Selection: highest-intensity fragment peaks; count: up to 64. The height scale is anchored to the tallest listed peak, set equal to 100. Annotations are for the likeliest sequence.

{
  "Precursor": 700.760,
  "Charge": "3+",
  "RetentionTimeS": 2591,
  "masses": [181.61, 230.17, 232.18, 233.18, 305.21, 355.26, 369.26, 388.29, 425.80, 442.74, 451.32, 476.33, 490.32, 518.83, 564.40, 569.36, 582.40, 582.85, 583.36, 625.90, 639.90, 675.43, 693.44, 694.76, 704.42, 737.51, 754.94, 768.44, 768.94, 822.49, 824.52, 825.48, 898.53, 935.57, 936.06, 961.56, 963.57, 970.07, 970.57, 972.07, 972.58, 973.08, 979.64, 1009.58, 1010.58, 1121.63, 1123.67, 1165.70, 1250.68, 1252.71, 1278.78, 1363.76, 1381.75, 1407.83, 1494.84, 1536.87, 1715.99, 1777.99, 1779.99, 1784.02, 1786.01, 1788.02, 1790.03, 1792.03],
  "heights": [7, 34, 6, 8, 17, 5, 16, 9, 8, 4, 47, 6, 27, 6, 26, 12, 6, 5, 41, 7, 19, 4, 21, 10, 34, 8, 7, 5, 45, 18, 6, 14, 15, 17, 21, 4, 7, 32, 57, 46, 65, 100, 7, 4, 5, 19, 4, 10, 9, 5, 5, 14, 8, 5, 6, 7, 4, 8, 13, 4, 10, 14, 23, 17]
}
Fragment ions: 451.32 (y1); 564.40 (y2); 693.44 (y3); 822.49 (y4); 935.57 (y5); 1121.63 (y7); 1250.68 (y8); 1363.76 (y9); 737.51 (b1); 369.26 (b1++); 425.80 (b2++); 979.64 (b3); 490.32 (b3++); 518.83 (b4++); 1165.70 (b5); 583.36 (b5++); 1278.78 (b6); 639.90 (b6++); 1407.83 (b7); 704.42 (b7++); 1536.87 (b8); 768.94 (b8++); 825.48 (b9++); 675.43 (y3-H2O); 694.76 (precursor-H2O+++); 305.21 (tag ion)
Hits:
1. [TMTpro]-K[TMTpro]LEGELEELK[TMTpro] 0.99
Elemental formula: C76[13C]21H165N15[15N]6O28; From protein: Myosin-14 (MYH14, Q7Z406); Residues: 1638-1647; Precursor neutral mass: 2099.258 Da; Order not shown by the fragments: none

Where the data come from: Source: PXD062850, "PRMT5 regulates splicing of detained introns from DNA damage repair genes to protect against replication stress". Sample origin: Homo sapiens. Sample conditions: material: Merkel cell carcinoma cells. Enzyme: trypsin. Instrument: Orbitrap Eclipse; fragmentation: HCD.